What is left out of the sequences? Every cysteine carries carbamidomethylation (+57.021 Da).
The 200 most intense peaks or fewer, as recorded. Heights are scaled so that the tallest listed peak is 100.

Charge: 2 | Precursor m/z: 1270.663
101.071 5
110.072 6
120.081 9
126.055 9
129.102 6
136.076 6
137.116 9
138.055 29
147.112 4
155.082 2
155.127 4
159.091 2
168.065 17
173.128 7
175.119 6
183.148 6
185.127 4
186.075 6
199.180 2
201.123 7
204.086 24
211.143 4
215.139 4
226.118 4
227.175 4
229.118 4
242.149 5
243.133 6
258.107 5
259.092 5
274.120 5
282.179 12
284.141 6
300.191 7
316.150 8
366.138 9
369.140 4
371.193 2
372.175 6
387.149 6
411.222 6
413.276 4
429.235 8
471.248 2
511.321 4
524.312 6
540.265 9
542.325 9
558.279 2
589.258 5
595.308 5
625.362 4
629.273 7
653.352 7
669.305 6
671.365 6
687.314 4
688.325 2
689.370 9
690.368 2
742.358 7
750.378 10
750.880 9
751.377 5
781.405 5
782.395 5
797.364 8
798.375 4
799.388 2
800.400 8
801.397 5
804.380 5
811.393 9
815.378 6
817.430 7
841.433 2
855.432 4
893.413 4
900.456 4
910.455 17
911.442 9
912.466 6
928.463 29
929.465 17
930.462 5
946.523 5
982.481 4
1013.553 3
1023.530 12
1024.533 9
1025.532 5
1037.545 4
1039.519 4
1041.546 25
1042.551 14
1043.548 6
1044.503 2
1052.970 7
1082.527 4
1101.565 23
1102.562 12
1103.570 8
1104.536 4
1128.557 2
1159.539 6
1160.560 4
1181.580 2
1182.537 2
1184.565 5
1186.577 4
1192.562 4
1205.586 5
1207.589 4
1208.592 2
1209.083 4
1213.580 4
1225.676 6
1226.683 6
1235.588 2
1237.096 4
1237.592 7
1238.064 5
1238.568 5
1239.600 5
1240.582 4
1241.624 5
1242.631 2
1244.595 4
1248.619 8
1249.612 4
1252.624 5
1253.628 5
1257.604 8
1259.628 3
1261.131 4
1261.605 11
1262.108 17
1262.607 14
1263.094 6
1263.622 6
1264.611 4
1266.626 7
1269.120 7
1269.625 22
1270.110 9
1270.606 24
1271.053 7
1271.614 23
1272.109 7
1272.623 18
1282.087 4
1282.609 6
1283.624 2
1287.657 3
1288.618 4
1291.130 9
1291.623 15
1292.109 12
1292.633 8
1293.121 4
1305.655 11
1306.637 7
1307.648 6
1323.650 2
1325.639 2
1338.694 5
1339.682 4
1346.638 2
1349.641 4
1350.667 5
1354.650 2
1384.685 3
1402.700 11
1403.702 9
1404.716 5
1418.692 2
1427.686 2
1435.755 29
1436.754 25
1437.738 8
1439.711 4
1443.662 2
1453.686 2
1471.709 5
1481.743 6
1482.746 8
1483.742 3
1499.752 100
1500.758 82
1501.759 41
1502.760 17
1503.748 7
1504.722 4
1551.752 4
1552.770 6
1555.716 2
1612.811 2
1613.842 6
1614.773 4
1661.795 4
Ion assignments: 147.112 is y1 +K, 689.370 is y6, 804.380 is y7 +D, 1101.565 is y10 +PSI, 1248.619 is y11 +F, 1305.655 is y12 +G, 1402.700 is y13 +P, 1499.752 is y14 +P, 750.378 is y14²⁺, 1612.811 is y15 +L, 201.123 is b2 +LS, 300.191 is b3 +V, 413.276 is b4 +L, 542.325 is b5 +E, 671.365 is b6 +E, 800.400 is b7 +E, 928.463 is b8 +Q, 1041.546 is b9 +L, 1439.711 is b13, 129.102 is y1-H2O, 625.362 is y6-CH4SO, 900.456 is y8-NH3, 1287.657 is y12-H2O, 1288.618 is y12-NH3, 1338.694 is y13-CH4SO, 1384.685 is y13-H2O, 1435.755 is y14-CH4SO, 1481.743 is y14-H2O, 1482.746 is y14-NH3, 1205.586 is y22-NH3²⁺, 282.179 is b3-H2O, 524.312 is b5-H2O, 653.352 is b6-H2O, 782.395 is b7-H2O, 910.455 is b8-H2O, 911.442 is b8-NH3, 1023.530 is b9-H2O, 173.128 is a2, 1013.553 is a9, 155.082 is internal PG, 183.148 is internal LP-CO, 211.143 is internal LP, 215.139 is internal LE-CO, 226.118 is internal PQ, 229.118 is internal ID, 242.149 is internal QL, 243.133 is internal LE, 258.107 is internal EQ, 259.092 is internal EE, 316.150 is internal SID, 369.140 is internal EEQ-H2O, 371.193 is internal EQL, 372.175 is internal LEE, 387.149 is internal EEQ, 429.235 is internal SVLE, 101.071 is imm. Q, 120.081 is imm. F, 690.368 is y6 isotope, 750.880 is y14²⁺ isotope, 751.377 is y14²⁺ 2nd isotope, 801.397 is b7 isotope, 929.465 is b8 isotope, 930.462 is b8 2nd isotope, 1024.533 is b9-H2O isotope, 1025.532 is b9-H2O 2nd isotope, 1042.551 is b9 isotope, 1043.548 is b9 2nd isotope, 1102.562 is y10 isotope, 1103.570 is y10 2nd isotope, 1249.612 is y11 isotope, 1403.702 is y13 isotope, 1404.716 is y13 2nd isotope, 1436.754 is y14-CH4SO isotope, 1483.742 is y14-NH3 isotope, 1500.758 is y14 isotope, 1501.759 is y14 2nd isotope, 1502.760 is y14 3rd isotope
Plausible peptides:
1. LSVLEEEQLPPGFPSIDM(+15.99)GPQLK - secure, 98%
PTMs: oxidation on M18 | Matched intensity: 52% | Bond coverage: 15 of 22 | From protein: Receptor-type tyrosine-protein phosphatase F (PTPRF, P10586) | Location: 122-144 | Protein's organism: Homo sapiens | Order not fixed by the main ion series: L1-S2, P14-I16, M18-L22

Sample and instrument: Organism: Homo sapiens. Experimental condition: material: prostate tissue (FFPE radical prostatectomy); extract: whole cell protein extract, SAX fractionated; method: Super-SILAC spike-in reference, Q Exactive. Peptides were generated by digestion with trypsin. Note that fragmentation was by HCD.